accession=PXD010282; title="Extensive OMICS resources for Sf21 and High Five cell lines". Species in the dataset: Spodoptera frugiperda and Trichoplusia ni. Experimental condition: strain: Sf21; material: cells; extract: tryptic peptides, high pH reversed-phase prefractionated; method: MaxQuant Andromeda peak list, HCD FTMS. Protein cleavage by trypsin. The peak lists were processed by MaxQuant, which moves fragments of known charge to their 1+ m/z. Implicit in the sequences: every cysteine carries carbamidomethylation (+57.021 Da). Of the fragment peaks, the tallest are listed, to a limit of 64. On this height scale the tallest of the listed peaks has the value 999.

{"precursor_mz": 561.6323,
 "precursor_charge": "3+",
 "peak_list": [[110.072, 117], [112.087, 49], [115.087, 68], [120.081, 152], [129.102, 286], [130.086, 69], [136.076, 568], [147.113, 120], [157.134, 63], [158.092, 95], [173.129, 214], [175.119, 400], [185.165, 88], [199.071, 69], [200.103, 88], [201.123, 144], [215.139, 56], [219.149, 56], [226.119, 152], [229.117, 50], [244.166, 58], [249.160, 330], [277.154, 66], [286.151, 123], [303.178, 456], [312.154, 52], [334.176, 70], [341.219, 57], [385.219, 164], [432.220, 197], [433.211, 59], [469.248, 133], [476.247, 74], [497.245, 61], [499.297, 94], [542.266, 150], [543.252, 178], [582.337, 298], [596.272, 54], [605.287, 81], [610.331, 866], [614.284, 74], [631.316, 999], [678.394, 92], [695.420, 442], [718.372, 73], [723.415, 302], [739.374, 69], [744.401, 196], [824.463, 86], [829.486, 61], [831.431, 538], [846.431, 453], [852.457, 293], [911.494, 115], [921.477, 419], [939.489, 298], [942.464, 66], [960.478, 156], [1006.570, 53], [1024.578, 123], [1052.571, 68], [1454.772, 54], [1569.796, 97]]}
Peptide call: LDRPQIESLAQEQR
Match confidence: near certain, 99%
Runners-up: none in contention
Mods: none; Chemical formula: C70H119N23O25; Share of listed intensity explained: 67%; Measured neutral mass: 1681.875 Da; Stretches of unproven order: P4-Q5, A10-Q11
Assigned peaks: {"y5": 631.316, "b5": 610.331, "y7": 831.431, "y2": 303.178, "a6": 695.420, "b8-H2O": 921.477, "y1": 175.119, "b6": 723.415, "a5": 582.337, "b8": 939.489, "b7": 852.457, "y3": 432.220, "y6": 744.401, "y4-NH3": 543.252, "b3": 385.219, "y8": 960.478, "int PQ": 226.119, "y4-H2O": 542.266, "a2": 201.123, "y2-NH3": 286.151, "a9": 1024.578, "a8": 911.494, "y13": 1569.796, "y1-NH3": 158.092, "int AQ": 200.103, "a7": 824.463, "y5-NH3": 614.284, "b9": 1052.571, "y8-H2O": 942.464, "int DRPQ": 497.245, "y12": 1454.772, "b2": 229.117, "imm R-NH3": 112.087}